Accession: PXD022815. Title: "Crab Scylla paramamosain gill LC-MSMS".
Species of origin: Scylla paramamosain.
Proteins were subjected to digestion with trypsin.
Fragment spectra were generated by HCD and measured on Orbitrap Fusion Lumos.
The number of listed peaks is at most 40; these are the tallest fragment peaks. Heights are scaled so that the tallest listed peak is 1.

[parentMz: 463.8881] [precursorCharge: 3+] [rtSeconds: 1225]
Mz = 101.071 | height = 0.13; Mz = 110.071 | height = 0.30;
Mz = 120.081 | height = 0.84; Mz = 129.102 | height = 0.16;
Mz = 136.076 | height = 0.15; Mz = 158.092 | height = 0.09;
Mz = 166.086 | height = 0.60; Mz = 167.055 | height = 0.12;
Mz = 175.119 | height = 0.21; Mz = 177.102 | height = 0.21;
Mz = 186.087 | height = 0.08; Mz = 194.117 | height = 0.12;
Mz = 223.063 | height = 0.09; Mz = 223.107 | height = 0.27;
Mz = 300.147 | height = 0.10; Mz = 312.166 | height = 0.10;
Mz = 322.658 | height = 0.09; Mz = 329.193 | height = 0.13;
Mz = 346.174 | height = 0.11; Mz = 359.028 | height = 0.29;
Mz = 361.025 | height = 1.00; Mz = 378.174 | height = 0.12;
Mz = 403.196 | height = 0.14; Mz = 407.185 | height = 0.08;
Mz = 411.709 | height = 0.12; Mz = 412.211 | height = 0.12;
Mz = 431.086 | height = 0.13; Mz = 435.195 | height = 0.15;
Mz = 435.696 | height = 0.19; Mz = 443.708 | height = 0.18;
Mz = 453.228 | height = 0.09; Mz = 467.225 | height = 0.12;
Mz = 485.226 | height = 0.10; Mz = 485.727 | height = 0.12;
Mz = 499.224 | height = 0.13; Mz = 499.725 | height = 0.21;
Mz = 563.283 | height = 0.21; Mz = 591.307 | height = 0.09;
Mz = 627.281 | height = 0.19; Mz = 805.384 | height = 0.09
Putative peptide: RM[Oxidation]WHQGGQVAGF (80%) or RMW[Oxidation]HQGGQVAGF (20%)
Too few site-determining ions to place the modification firmly.
Precursor neutral mass: 1388.642 Da
Interpreted peaks (top candidate):
101.071 imm(Q)
110.071 imm(H)
120.081 imm(F)
166.086 y1
223.107 y2
378.174 b5++
435.195 b7++
499.224 b8++
563.283 b4-CH4SO
627.281 b4
805.384 b7-CH4SO